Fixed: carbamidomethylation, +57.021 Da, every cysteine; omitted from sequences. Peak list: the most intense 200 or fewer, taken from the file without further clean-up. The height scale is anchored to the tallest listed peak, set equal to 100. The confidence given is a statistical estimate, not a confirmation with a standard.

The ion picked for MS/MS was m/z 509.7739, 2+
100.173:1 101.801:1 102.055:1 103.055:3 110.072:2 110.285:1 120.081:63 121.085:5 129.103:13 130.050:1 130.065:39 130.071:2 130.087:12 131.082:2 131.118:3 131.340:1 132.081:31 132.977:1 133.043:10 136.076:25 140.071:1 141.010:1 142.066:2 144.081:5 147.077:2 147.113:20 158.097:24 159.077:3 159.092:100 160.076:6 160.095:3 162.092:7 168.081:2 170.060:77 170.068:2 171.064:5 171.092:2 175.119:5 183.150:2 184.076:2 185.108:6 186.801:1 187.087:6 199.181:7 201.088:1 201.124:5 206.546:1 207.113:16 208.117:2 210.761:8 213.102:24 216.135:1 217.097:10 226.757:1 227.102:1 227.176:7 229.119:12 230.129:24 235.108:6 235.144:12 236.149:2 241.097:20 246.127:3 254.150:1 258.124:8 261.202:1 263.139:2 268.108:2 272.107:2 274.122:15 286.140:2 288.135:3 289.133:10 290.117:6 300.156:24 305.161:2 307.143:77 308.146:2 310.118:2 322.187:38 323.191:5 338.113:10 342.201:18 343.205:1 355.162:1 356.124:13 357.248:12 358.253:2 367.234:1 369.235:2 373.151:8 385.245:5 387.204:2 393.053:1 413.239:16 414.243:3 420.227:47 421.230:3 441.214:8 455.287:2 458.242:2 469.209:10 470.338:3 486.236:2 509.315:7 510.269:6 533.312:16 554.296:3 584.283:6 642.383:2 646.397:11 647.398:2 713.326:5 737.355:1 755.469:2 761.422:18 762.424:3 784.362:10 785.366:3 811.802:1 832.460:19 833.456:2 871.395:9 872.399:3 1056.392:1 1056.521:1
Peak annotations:
* 147.113 = y1+
* 307.143 = y2+
* 420.227 = y3+
* 533.312 = y4+
* 646.397 = y5+
* 761.422 = y6+
* 832.460 = y7+
* 258.124 = b2+
* 373.151 = b3+
* 486.236 = b4+
* 129.103 = y1-H2O+
* 130.087 = y1-NH3+
* 289.133 = y2-H2O+
* 290.117 = y2-NH3+
* 230.129 = a2+
* 458.242 = a4+
* 300.156 = internal-ADL
* 342.201 = internal-DLI
* 387.204 = internal-IIC
* 413.239 = internal-ADLI
* 455.287 = internal-DLII
* 133.043 = Imm-C(cam)
* 159.092 = Imm-W
* 160.095 = Imm-W iso1
* 308.146 = y2+ iso1
* 343.205 = internal-DLI iso1
* 414.243 = internal-ADLI iso1
* 421.230 = y3+ iso1
* 647.398 = y5+ iso1
* 762.424 = y6+ iso1
* 833.456 = y7+ iso1
Top candidate: WADLIICK (0.99)
Modified residues: only the fixed ones
Theoretical neutral mass: 1017.5317 Da
Error: +1.5 ppm
Cleavages seen: 7 of 7
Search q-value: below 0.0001
Residues whose order the peaks leave open: none

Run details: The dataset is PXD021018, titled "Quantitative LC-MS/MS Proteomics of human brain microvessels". The specimen is from Homo sapiens. The sample: material: brain microvessels; extract: tryptic peptides (FASP). The protein sample was treated with trypsin for digestion. Acquired on Q Exactive HF with HCD.